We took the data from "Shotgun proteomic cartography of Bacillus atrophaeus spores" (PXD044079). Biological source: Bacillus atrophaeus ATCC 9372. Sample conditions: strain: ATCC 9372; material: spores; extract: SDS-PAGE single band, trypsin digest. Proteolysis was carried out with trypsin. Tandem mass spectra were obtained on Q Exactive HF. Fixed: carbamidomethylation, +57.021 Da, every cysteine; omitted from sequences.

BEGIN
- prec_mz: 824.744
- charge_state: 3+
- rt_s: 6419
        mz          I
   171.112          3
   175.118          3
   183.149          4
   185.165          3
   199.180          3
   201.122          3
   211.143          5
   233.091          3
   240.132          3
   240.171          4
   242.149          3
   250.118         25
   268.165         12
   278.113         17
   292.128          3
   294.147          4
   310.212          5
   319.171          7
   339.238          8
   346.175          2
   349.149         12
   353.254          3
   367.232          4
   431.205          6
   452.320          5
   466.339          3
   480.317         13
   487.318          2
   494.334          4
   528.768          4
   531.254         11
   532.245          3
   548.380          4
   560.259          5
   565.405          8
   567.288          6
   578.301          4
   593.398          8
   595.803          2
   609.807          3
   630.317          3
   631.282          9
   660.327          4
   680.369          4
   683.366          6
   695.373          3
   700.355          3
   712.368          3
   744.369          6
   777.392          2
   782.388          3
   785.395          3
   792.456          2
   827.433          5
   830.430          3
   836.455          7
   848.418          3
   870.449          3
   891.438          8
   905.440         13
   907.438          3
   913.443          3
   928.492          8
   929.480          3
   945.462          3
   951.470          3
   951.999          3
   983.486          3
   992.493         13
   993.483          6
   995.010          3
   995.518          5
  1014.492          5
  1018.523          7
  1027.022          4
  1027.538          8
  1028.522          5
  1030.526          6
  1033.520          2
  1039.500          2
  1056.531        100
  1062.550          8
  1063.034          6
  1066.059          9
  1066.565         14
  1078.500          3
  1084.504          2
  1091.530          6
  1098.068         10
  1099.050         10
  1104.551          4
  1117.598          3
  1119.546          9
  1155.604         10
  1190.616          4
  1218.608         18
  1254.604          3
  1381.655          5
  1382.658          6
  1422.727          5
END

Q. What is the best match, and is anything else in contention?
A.
1) NYAASLVRDEVYVTFLAEHM(+15.99)K [0.99]

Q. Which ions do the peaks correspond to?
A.
250.12: a(2)+
278.11: b(2)+
294.15: y(2)+
349.15: b(3)+
431.21: y(3)+
567.29: y(5)-CH4SO+
609.81: b(11)++
631.28: y(5)+
680.37: y(6)-CH4SO+
744.37: y(6)+
782.39: b(14)-H2O++
827.43: y(7)-CH4SO+
891.44: y(7)+
928.49: y(8)-CH4SO+
992.49: y(8)+
1027.02: y(17)++
1062.55: y(18)++
1066.06: y(19)-CH4SO++
1066.57: y(19)-CH4SO++ isotope
1098.07: y(19)++
1119.55: b(10)+
1190.62: a(11)+
1218.61: b(11)+
1254.60: y(10)+
1381.66: b(12)+
1382.66: b(12)+ isotope

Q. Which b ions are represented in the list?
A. b2, b3, b10, b11 and b12.